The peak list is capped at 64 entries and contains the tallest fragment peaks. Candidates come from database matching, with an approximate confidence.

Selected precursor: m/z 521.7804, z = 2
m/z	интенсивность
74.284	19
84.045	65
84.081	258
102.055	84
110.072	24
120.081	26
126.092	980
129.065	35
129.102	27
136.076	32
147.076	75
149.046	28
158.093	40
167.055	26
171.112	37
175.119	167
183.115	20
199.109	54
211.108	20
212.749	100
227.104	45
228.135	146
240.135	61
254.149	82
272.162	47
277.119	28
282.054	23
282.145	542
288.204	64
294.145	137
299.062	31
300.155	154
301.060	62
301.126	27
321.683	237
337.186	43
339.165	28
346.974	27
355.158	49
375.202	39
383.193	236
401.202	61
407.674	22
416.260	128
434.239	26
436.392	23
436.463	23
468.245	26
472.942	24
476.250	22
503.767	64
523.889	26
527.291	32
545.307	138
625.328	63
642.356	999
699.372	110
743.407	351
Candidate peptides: {"EK(ac)TPEQLR": "confident"}
Error: +0.7 ppm
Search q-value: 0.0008
From protein: Medium-chain acyl-CoA ligase ACSF2, mitochondrial (ACSF2, Q96CM8)
Protein positions: 295-302
Protein's organism: Homo sapiens
Measured neutral mass: 1041.546 Da
Identified fragments: 175.12: y1; 288.20: y2; 416.26: y3; 545.31: y4; 642.36: y5; 321.68: y5^2; 743.41: y6; 300.16: b2; 401.20: b3; 158.09: y1-17; 527.29: y4-18; 625.33: y5-17; 282.15: b2-18; 383.19: b3-18; 102.06: a1; 272.16: a2; 171.11: internal-TP-28; 199.11: internal-TP; 227.10: internal-PE; 468.25: internal-PEQL; 84.05: imm(E-18); 126.09: imm(K(ac)-17)

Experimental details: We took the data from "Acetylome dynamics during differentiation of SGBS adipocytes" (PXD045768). The sample is from Homo sapiens. Sample conditions: strain: SGBS; material: differentiating adipocytes (cells); treatment: adipogenic differentiation; extract: acetyl-lysine immunoaffinity enriched peptides. Proteins were subjected to digestion with trypsin. The mass spectrometer was Q Exactive HF.